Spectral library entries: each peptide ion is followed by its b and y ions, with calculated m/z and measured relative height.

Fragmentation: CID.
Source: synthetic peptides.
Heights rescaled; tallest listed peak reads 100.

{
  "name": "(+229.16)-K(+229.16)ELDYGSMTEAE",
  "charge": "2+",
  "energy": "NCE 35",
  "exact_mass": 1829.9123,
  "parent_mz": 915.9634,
  "masses": [582.837, 587.428, 626.353, 691.873, 716.471, 724.282, 742.397, 806.918, 829.555, 842.437, 887.345, 944.582, 1002.372, 1107.645, 1164.667, 1251.698, 1382.739, 1483.787],
  "heights": [6, 5, 14, 20, 6, 1, 26, 100, 6, 92, 9, 32, 1, 4, 4, 3, 4, 1],
  "label": ["b6 2+", "b1", "b7 2+", "b8 2+", "b2", "y7", "b9 2+", "b10 2+", "b3", "b11 2+", "y8", "b4", "y9", "b5", "b6", "b7", "b8", "b9"]
}

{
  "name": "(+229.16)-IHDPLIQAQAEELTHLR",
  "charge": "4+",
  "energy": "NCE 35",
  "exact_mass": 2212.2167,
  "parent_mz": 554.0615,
  "masses": [175.119, 213.135, 240.660, 263.658, 288.203, 298.174, 320.200, 343.254, 346.700, 366.196, 384.722, 389.875, 403.242, 425.262, 432.562, 449.243, 459.784, 470.256, 480.313, 484.762, 507.951, 523.813, 526.310, 540.302, 559.332, 578.644, 584.309, 595.340, 623.361, 624.331, 639.394, 642.681, 648.339, 658.880, 680.376, 692.393, 704.881, 723.401, 761.423, 768.436, 787.922, 805.477, 809.949, 844.464, 867.463, 894.988, 897.479, 918.561, 968.516, 1096.575, 1167.612],
  "heights": [3, 2, 11, 2, 6, 56, 2, 9, 33, 1, 4, 15, 86, 13, 4, 8, 35, 10, 16, 7, 1, 23, 25, 59, 7, 12, 40, 69, 21, 5, 59, 6, 73, 11, 1, 5, 100, 12, 13, 12, 18, 12, 74, 2, 4, 1, 7, 7, 8, 2, 3],
  "label": ["y1", "y3 2+", "b2 2+", "y4 2+", "y2", "b3 2+", "y5 2+", "b1", "b4 2+", "y9 3+", "y6 2+", "y10 3+", "b5 2+", "y3", "y11 3+", "y7 2+", "b6 2+", "y12 3+", "b2", "y8 2+", "y13 3+", "b7 2+", "y4", "y14 3+", "b8 2+", "y15 3+", "y10 2+", "b3", "b9 2+", "y16 3+", "y5", "b15 3+", "y11 2+", "b10 2+", "b16 3+", "b4", "y12 2+", "b11 2+", "y13 2+", "y6", "b12 2+", "b5", "y14 2+", "b13 2+", "y15 2+", "b14 2+", "y7", "b6", "y8", "y9", "y10"]
}

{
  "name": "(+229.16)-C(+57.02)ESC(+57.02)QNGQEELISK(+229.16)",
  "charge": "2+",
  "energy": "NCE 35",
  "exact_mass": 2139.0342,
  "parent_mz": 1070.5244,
  "masses": [376.276, 390.201, 463.308, 519.243, 538.313, 576.392, 606.275, 623.846, 689.476, 766.306, 811.406, 818.518, 875.928, 894.365, 947.561, 1008.408, 1075.620, 1132.641, 1193.488, 1246.684, 1322.530, 1374.743, 1451.573, 1534.773, 1564.657, 1621.805, 1677.741, 1750.848, 1764.773],
  "heights": [31, 16, 100, 43, 1, 47, 24, 3, 64, 35, 1, 60, 2, 51, 48, 77, 2, 64, 47, 45, 51, 15, 66, 18, 68, 40, 75, 13, 16],
  "label": ["y1", "b1", "y2", "b2", "y7 2+", "y3", "b3", "y9 2+", "y4", "b4", "y12 2+", "y5", "y13 2+", "b5", "y6", "b6", "y7", "y8", "b8", "y9", "b9", "y10", "b10", "y11", "b11", "y12", "b12", "y13", "b13"]
}

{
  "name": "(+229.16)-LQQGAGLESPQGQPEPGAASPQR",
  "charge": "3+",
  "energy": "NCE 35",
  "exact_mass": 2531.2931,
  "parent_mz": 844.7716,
  "masses": [303.178, 343.254, 392.209, 400.230, 471.313, 487.262, 558.299, 569.286, 597.797, 599.371, 629.337, 656.393, 661.826, 686.358, 710.352, 727.430, 753.868, 783.411, 784.451, 818.390, 874.932, 897.536, 903.442, 912.453, 938.961, 1009.506, 1026.578, 1031.501, 1095.530, 1113.610, 1137.565, 1194.586, 1338.721, 1395.743, 1419.698, 1506.729, 1523.802, 1749.897],
  "heights": [2, 4, 11, 15, 6, 32, 15, 4, 4, 9, 6, 4, 6, 6, 4, 21, 51, 55, 30, 11, 4, 19, 6, 4, 2, 100, 53, 2, 4, 60, 2, 4, 9, 4, 4, 2, 28, 6],
  "label": ["y2", "b1", "y8 2+", "y3", "b2", "y4", "y5", "y11 2+", "y12 2+", "b3", "y6", "b4", "y13 2+", "y7", "y14 2+", "b5", "y15 2+", "y8", "b6", "y16 2+", "y17 2+", "b7", "y18 2+", "y9", "y19 2+", "y10", "b8", "y21 2+", "y22 2+", "b9", "y11", "y12", "b11", "b12", "y14", "y15", "b13", "b15"]
}

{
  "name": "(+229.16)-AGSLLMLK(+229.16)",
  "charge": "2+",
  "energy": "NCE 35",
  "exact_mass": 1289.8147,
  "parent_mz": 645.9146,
  "masses": [301.207, 358.229, 376.276, 445.261, 489.360, 558.345, 620.400, 671.429, 733.484, 802.469, 846.568, 915.553, 933.600, 990.622],
  "heights": [26, 16, 100, 40, 53, 71, 79, 64, 57, 55, 26, 43, 24, 41],
  "label": ["b1", "b2", "y1", "b3", "y2", "b4", "y3", "b5", "y4", "b6", "y5", "b7", "y6", "y7"]
}

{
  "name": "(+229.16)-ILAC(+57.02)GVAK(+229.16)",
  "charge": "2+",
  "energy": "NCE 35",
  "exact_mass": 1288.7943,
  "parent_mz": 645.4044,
  "masses": [343.254, 376.276, 417.739, 447.313, 456.338, 474.281, 527.375, 546.381, 603.403, 687.406, 744.428, 763.433, 834.471, 843.496, 914.533, 947.555],
  "heights": [52, 47, 2, 50, 63, 22, 48, 14, 55, 46, 20, 62, 76, 34, 30, 100],
  "label": ["b1", "y1", "y6 2+", "y2", "b2", "y7 2+", "b3", "y3", "y4", "b4", "b5", "y5", "y6", "b6", "b7", "y7"]
}

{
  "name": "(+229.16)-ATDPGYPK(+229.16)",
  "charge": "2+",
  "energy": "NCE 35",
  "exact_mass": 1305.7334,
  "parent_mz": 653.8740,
  "masses": [301.207, 376.276, 402.255, 473.328, 517.282, 614.335, 636.392, 671.356, 693.413, 790.466, 834.419, 905.493, 1006.541],
  "heights": [4, 4, 3, 32, 100, 1, 9, 3, 2, 94, 12, 2, 2],
  "label": ["b1", "y1", "b2", "y2", "b3", "b4", "y3", "b5", "y4", "y5", "b6", "y6", "y7"]
}

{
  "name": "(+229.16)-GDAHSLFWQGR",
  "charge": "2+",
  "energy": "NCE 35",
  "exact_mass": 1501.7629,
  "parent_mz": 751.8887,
  "masses": [232.140, 287.192, 347.177, 349.177, 360.199, 402.219, 403.719, 405.719, 447.235, 473.256, 479.253, 515.765, 546.278, 551.283, 572.293, 610.315, 636.322, 664.833, 693.347, 697.347, 806.431, 810.431, 893.463, 957.499, 1030.522, 1101.559, 1143.578, 1216.586, 1271.637, 1328.658],
  "heights": [3, 10, 1, 7, 6, 95, 15, 12, 6, 25, 16, 1, 26, 1, 11, 28, 30, 13, 32, 24, 20, 20, 43, 38, 38, 100, 16, 9, 7, 10],
  "label": ["y2", "b1", "y5 2+", "b5 2+", "y3", "b2", "y6 2+", "b6 2+", "y7 2+", "b3", "b7 2+", "y8 2+", "y4", "y9 2+", "b8 2+", "b4", "b9 2+", "b10 2+", "y5", "b5", "y6", "b6", "y7", "b7", "y8", "y9", "b8", "y10", "b9", "b10"]
}